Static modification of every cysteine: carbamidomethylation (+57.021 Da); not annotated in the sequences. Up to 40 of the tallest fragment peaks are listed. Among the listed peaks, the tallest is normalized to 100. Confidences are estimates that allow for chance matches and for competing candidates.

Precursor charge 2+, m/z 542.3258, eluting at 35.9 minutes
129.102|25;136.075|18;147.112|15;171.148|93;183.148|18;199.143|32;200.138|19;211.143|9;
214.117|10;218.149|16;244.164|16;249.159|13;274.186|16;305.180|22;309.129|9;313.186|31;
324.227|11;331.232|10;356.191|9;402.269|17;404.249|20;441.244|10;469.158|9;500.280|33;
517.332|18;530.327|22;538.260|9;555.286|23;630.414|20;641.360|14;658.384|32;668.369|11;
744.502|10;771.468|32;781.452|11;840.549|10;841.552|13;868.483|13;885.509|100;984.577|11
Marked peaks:
* 147.11 = y1+ +K
* 218.15 = y2+ +A
* 331.23 = y3+ +I
* 402.27 = y4+ +A
* 530.33 = y5+ +Q
* 658.38 = y6+ +Q
* 771.47 = y7+ +L
* 885.51 = y8+ +N
* 984.58 = y9+ +V
* 199.14 = b2+ +VV
* 313.19 = b3+ +N
* 129.10 = y1-H2O+
* 200.14 = y2-H2O+
* 641.36 = y6-NH3+
* 868.48 = y8-NH3+
* 171.15 = a2+
* 214.12 = int VN
* 356.19 = int NLQ
* 441.24 = int LQQA
Sequence: VVNLQQAIAK
Conf.: 0.99
Elemental formula: C48H86N14O14 | Theoretical neutral mass: 1082.6448 Da | Precursor error: -7.1 ppm | Residues whose order the peaks leave open: none

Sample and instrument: enzyme=trypsin. Instrument = Orbitrap Fusion Lumos; fragmentation = HCD.